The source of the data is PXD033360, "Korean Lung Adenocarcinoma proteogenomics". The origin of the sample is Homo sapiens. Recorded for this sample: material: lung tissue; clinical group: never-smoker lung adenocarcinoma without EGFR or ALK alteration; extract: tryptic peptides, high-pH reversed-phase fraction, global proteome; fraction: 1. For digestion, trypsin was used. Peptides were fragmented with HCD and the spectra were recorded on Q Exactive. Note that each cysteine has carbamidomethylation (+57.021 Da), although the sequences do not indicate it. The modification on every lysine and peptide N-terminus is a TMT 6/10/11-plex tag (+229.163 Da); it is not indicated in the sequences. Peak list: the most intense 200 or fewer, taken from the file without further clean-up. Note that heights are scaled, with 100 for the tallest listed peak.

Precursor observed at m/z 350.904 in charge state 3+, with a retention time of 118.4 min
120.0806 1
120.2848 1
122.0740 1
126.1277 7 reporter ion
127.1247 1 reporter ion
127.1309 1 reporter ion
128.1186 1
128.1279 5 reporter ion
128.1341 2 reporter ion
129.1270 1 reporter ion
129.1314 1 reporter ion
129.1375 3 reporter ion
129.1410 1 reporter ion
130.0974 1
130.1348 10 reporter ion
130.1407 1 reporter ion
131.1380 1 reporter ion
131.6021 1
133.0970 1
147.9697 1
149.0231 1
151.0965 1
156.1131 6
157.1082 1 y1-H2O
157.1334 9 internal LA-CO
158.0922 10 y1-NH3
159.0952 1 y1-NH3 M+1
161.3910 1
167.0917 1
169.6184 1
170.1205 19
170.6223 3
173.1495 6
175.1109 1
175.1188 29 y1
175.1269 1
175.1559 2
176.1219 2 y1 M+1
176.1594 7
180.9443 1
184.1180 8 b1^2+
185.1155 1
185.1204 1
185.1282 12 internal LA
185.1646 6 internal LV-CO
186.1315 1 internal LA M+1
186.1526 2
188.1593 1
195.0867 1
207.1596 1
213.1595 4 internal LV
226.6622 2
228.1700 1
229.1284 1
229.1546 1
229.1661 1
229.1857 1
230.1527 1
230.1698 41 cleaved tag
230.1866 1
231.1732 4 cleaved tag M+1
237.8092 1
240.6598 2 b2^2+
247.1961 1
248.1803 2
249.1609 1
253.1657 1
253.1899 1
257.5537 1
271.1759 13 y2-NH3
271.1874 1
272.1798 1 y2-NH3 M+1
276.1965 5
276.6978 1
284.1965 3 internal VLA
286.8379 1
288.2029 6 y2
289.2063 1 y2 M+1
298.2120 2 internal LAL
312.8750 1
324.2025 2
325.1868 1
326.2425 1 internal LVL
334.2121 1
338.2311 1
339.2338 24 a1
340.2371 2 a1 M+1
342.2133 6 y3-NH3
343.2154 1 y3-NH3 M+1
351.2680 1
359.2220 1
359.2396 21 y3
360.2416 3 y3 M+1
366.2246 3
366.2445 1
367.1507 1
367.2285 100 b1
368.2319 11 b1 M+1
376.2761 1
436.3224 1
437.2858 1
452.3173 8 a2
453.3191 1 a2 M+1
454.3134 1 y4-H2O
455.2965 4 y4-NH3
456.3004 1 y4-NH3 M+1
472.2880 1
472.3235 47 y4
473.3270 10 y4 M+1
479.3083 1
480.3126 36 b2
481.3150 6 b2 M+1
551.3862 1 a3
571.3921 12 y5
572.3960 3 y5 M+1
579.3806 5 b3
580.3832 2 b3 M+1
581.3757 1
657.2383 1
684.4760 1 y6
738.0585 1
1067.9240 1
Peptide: HLVLALR (prob. 0.99)
PTMs: only the fixed ones; Backbone bonds with an ion: 6 of 6; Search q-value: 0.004; Organism: Homo sapiens; Measured neutral mass: 1049.690 Da; Termini: one end was not made by the enzyme